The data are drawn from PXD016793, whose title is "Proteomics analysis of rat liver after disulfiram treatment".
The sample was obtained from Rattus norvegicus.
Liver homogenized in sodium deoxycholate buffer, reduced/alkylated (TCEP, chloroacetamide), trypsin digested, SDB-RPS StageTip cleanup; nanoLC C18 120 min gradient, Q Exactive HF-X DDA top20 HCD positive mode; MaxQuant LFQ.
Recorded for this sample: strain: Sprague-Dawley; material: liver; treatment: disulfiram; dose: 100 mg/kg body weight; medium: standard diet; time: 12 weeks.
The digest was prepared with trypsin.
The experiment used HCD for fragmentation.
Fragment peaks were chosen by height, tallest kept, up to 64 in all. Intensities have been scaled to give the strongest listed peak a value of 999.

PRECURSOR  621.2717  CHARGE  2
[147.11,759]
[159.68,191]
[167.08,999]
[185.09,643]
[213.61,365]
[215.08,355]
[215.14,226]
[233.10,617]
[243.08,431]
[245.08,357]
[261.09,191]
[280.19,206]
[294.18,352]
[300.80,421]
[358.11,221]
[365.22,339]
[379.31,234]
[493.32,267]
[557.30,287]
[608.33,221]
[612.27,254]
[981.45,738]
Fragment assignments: 147.11 [y1+ +K]; 294.18 [y2+ +F]; 365.22 [y3+ +A]; 493.32 [y4+ +K]; 608.33 [y5+ +D]; 981.45 [y8+ +DEE]; 261.09 [b2+ +EM]; 243.08 [b2-H2O+]; 358.11 [b3-H2O+]; 233.10 [a2+]; 612.27 [prec-H2O++]; 245.08 [internal DE]
Proposed peptides:
1. EMDEEDKAFK	99%
Chemical formula: C52H80N12O21S
Monoisotopic mass: 1240.5282 Da
Precursor mass error: +0.5 ppm
Backbone bonds with an ion: 6 of 9
Observed mass: 1240.529 Da